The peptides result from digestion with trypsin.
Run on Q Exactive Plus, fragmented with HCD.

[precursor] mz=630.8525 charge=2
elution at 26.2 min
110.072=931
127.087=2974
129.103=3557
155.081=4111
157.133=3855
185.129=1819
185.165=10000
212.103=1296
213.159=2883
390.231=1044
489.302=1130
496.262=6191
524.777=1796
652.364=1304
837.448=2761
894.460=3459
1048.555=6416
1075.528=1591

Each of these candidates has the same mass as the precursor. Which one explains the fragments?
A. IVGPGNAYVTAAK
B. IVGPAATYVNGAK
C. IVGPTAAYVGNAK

Result: A, IVGPGNAYVTAAK. Tally of matched b and y ions: 9 for A, 5 for B and 5 for C.

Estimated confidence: 99%
Marked peaks: [(127.087, "int(GP-CO)"), (129.103, "y1-H2O"), (155.081, "int(GP)"), (185.165, "a2"), (212.103, "int(GPG)"), (213.159, "b2"), (390.231, "y4"), (489.302, "y5"), (496.262, "y10 2+"), (524.777, "y11 2+"), (652.364, "y6"), (837.448, "y8"), (894.460, "y9"), (1048.555, "y11")]